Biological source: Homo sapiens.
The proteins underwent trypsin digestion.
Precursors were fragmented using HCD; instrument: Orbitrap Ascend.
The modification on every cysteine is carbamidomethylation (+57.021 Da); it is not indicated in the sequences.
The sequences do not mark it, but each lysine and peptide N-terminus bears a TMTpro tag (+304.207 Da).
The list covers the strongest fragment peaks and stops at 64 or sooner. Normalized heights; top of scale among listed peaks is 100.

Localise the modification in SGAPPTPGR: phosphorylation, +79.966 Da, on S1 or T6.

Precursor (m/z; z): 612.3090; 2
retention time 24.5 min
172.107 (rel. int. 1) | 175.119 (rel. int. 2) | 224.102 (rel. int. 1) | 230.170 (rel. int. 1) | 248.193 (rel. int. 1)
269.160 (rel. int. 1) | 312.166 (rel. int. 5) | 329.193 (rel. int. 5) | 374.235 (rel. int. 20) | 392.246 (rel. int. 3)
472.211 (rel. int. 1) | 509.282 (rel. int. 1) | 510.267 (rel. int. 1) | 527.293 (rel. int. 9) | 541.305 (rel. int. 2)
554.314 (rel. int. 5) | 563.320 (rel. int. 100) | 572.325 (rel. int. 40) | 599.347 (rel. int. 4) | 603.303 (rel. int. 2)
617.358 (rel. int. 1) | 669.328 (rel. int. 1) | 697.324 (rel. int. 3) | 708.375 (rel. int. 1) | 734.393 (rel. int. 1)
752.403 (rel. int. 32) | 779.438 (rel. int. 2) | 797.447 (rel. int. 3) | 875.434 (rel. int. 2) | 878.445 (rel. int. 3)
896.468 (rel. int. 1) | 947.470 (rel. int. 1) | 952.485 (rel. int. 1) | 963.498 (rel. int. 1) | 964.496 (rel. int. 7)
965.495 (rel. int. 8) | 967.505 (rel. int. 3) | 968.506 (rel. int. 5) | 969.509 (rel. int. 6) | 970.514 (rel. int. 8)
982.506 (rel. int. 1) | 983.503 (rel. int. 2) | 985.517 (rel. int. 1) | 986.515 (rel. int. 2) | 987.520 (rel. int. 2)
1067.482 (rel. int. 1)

Localized to S1: S[Phospho]GAPPTPGR. y5 at 527.293, b4 at 697.324 and y8 at 752.403 can be matched with the modification on S1, but not with it on T6.

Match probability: 98%
Fragment ions: 175.119 [y1], 312.166 [y3-NH3], 329.193 [y3], 472.211 [b1], 509.282 [y5-H2O], 510.267 [y5-NH3], 527.293 [y5], 563.320 [precursor-H3PO4++], 599.347 [b4-H3PO4], 603.303 [precursor-H2O++], 669.328 [a4], 697.324 [b4], 734.393 [y8-H2O], 752.403 [y8], 797.447 [b6-H3PO4]